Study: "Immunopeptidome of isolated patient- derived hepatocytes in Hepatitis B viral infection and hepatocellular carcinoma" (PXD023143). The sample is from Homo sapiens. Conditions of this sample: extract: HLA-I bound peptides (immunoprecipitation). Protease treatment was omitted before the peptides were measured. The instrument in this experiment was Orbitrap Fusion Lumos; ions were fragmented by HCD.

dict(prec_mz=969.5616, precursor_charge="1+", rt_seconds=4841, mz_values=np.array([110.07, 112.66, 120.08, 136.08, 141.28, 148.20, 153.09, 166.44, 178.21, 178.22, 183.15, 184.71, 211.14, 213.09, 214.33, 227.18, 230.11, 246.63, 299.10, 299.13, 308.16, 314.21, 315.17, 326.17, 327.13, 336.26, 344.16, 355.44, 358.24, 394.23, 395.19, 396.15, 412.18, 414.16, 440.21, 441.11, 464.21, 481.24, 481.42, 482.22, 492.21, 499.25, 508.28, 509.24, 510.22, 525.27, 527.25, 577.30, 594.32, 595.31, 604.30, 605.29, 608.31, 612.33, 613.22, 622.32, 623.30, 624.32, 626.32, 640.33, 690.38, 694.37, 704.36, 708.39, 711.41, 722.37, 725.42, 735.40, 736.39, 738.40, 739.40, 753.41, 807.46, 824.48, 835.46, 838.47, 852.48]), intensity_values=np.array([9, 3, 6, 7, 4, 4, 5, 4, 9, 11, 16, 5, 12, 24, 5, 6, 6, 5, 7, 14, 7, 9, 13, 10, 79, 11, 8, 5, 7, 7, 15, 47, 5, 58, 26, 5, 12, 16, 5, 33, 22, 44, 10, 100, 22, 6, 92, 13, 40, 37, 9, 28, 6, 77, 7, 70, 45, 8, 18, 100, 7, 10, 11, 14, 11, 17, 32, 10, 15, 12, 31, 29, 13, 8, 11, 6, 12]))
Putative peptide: LPDNSILVV
Certainty: confident, 99%
Mods: none
Explained intensity: 58%
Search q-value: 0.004
Protein match: 2-hydroxyacyl-CoA lyase 2 (ILVBL, A1L0T0)
Measured neutral mass: 968.554 Da
Peak annotations:
m/z 183.15: a2
m/z 211.14: b2
m/z 314.21: int(SIL)
m/z 315.17: int(NSI)
m/z 326.17: b3
m/z 327.13: int(PDN)
m/z 414.16: int(PDNS)
m/z 440.21: b4
m/z 499.25: a5
m/z 509.24: b5-H2O
m/z 510.22: b5-NH3
m/z 527.25: b5
m/z 612.33: a6
m/z 622.32: b6-H2O
m/z 623.30: b6-NH3
m/z 640.33: b6
m/z 725.42: a7
m/z 735.40: b7-H2O
m/z 736.39: b7-NH3
m/z 753.41: b7
m/z 824.48: a8
m/z 835.46: b8-NH3
m/z 838.47: y8-H2O
m/z 852.48: b8